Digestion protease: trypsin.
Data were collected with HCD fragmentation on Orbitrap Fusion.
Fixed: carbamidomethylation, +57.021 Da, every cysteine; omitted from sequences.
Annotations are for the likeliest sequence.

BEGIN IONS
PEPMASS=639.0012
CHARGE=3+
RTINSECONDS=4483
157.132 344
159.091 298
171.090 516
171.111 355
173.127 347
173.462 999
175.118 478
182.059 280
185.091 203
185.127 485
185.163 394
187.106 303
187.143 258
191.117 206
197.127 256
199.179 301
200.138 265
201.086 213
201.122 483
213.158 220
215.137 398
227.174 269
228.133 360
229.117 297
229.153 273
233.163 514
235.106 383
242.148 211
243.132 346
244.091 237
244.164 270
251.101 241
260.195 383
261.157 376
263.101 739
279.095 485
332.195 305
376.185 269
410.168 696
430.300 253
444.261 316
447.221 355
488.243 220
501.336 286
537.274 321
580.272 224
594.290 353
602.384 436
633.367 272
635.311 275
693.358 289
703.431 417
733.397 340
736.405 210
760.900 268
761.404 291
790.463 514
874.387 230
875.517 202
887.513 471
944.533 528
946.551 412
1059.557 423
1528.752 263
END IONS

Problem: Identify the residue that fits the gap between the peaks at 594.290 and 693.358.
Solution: It works out to 99.068, which fits valine (V) (residue mass 99.068).

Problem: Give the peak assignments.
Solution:
y2	260.195
y3++	187.143
y4	430.300
y5	501.336
y6	602.384
y7	703.431
y8	790.463
y9	887.513
y9++	444.261
y10	944.533
y11	1059.557
b2	263.101
b3	410.168
b5	594.290
b6	693.358
a2	235.106
int(AGL)	242.148
int(FIA)	332.195
int(DFI)	376.185
int(DFIA)	447.221

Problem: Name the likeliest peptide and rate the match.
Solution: FDFIAVYDGPSTTAGLLK (very high, 99%)

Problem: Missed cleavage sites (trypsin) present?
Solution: No missed sites.

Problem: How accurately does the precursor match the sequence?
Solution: We calculate m/z 638.9998, so the error is +2.2 ppm.